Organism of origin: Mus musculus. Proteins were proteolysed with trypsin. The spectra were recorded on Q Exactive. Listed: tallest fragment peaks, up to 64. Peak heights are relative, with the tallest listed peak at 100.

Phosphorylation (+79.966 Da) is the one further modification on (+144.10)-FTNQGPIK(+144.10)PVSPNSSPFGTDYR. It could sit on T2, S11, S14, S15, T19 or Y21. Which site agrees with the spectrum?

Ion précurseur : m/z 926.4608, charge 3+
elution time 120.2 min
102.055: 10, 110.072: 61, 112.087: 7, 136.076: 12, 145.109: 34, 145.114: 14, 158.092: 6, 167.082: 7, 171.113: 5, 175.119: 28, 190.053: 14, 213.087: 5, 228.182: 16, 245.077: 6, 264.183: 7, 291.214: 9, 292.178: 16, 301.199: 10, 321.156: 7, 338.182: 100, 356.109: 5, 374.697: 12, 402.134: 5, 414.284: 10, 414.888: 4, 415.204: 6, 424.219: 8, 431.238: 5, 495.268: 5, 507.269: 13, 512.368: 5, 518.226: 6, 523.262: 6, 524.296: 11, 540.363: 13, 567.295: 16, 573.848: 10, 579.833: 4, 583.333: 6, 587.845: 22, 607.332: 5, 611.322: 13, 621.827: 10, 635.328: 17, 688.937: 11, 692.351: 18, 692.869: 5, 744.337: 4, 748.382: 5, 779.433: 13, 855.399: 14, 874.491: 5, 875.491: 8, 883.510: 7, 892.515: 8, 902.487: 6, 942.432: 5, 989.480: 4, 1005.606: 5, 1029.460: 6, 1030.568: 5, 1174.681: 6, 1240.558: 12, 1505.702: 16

The modification is on S11: (+144.10)-FTNQGPIK(+144.10)PVS(+79.97)PNSSPFGTDYR. S11 accounts for y9 at 1029.460 and y11 at 1240.558, which S14 cannot do. A modification at S11 accounts for y8 at 942.432, y9 at 1029.460 and y11 at 1240.558, whereas one at S15 does not. The assignment to S11 agrees with y7 at 855.399, y9 at 1029.460 and y11 at 1240.558, while the assignment to T19 does not.

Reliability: 99%
Peak annotations:
- 338.182: y2
- 145.109: cleaved tag
- 175.119: y1
- 587.845: b8^2+
- 692.351: b5
- 635.328: b4
- 1505.702: y14-H3PO4
- 292.178: b1
- 855.399: y7
- 540.363: int GPIK(+144.10)
- 507.269: b3
- 136.076: immonium Y
- 1240.558: y11
- 264.183: a1
- 112.087: immonium R-NH3
- 321.156: y2-NH3
- 902.487: b7
- 1174.681: b8
- 1029.460: y9
- 158.092: y1-NH3
- 518.226: int PFGTD
- 607.332: a4
- 874.491: a7
- 942.432: y8